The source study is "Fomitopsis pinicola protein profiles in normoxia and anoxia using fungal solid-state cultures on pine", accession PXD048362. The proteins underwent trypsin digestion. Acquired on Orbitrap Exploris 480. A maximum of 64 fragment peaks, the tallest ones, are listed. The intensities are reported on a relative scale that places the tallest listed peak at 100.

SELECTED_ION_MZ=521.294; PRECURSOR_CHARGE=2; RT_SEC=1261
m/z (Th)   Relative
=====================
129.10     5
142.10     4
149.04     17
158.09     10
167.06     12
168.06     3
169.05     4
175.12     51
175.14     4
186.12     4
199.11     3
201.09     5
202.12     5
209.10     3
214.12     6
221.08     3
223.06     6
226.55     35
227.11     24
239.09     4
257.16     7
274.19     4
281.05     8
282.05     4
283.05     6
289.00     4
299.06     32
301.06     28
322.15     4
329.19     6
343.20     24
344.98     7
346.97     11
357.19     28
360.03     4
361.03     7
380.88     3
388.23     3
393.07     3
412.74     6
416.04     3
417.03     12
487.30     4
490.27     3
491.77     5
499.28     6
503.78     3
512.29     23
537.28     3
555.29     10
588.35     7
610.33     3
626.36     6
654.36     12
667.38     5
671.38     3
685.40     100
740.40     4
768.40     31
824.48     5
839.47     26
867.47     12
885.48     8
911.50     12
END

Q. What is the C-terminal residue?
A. Arginine, i.e. R.

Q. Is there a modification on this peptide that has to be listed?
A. Yes. To be listed: acetylation on the N-terminus.

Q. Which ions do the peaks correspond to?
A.
y1: 175.12
y2: 274.19
y3: 388.23
y4: 487.30
y5: 588.35
y6: 685.40
y6^2: 343.20
b2: 201.09
b3: 357.19
b5: 555.29
b6: 654.36
b7: 768.40
b8: 867.47
y1-NH3: 158.09
y2-NH3: 257.16
y7-NH3: 824.48
y7-NH3^2: 412.74
y8-NH3: 911.50
b5-H2O: 537.28
a3: 329.19
a6: 626.36
a8: 839.47
parent-H2O^2: 512.29
int VN-CO: 186.12
int PT: 199.11
int VN: 214.12

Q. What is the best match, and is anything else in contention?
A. [Acetyl]-ASRPTVNVR
How sure: near certain

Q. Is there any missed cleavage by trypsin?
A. No.

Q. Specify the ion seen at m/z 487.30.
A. Assignment for m/z 487.30: y4, i.e. the last 4 residues (VNVR), charge 1+.